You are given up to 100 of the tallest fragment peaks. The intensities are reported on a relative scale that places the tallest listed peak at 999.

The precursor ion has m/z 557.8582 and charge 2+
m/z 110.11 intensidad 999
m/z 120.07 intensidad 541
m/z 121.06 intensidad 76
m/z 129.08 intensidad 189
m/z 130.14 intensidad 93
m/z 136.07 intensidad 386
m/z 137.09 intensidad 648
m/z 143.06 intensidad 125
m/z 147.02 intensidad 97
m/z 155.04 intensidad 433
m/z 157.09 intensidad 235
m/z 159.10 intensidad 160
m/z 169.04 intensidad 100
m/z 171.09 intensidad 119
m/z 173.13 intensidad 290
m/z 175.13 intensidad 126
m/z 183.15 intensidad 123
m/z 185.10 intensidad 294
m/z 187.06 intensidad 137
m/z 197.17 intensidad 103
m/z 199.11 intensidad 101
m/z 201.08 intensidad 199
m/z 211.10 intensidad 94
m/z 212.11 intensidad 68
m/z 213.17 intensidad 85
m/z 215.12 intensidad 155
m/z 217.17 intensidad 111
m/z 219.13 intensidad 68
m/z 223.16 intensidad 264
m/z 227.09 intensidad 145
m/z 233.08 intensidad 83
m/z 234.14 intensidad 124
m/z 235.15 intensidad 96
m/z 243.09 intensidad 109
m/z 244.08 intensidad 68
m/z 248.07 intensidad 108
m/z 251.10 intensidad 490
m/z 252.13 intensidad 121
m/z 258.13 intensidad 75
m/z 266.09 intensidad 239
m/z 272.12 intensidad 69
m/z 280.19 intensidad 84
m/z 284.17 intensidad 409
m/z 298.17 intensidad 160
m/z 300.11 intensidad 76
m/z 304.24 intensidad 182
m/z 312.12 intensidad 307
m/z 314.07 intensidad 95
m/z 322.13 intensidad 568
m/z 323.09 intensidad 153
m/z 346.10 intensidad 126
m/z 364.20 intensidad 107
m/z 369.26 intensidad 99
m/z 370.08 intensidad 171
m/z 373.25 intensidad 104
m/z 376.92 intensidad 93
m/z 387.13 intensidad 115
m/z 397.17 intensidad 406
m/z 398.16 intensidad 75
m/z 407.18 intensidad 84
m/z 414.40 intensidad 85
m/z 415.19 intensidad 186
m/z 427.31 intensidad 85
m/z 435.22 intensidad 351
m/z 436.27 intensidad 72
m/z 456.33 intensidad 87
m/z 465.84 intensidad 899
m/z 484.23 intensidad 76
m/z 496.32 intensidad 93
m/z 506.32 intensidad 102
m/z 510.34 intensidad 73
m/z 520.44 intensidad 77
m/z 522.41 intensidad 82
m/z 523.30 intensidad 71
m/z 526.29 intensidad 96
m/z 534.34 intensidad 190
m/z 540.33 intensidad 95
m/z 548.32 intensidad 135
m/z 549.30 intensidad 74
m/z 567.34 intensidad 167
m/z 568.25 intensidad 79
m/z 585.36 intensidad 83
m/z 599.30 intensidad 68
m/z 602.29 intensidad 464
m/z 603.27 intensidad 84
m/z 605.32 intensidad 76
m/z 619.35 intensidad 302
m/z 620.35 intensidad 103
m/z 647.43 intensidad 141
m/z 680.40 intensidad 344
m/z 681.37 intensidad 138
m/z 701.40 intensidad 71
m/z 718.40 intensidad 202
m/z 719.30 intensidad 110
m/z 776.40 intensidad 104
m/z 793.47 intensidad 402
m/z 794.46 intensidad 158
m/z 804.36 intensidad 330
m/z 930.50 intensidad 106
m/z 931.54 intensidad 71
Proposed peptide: ALHLLAVLEK[+8.0142] 99%
PTMs: a heavy SILAC label on K10
Chemical formula: C46[13C]6H91N11[15N]2O13
Precursor error: +1.5 ppm
Bonds covered: 9 of 9
Species: Homo sapiens
Order not fixed by the main ion series: none
Labelled peaks: {"imm(H)": 110.11, "y1-H2O": 137.09, "y1": 155.04, "a2": 157.09, "b2": 185.10, "y2-H2O": 266.09, "y2": 284.17, "b3": 322.13, "y3": 397.17, "y3 isotope": 398.16, "a4": 407.18, "b4": 435.22, "b4 isotope": 436.27, "y8^2+": 465.84, "y4": 496.32, "y9^2+": 522.41, "b5": 548.32, "y5": 567.34, "y5 isotope": 568.25, "b6": 619.35, "b6 isotope": 620.35, "y6": 680.40, "y6 isotope": 681.37, "b7-NH3": 701.40, "b7": 718.40, "b7 isotope": 719.30, "y7": 793.47, "y7 isotope": 794.46, "y8": 930.50, "y8 isotope": 931.54}

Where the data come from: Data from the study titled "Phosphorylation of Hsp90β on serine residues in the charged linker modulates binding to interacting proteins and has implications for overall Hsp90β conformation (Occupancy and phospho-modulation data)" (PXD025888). The material is from Homo sapiens. Data acquired on Orbitrap Fusion. Fragment m/z values are accurate only to about 0.5.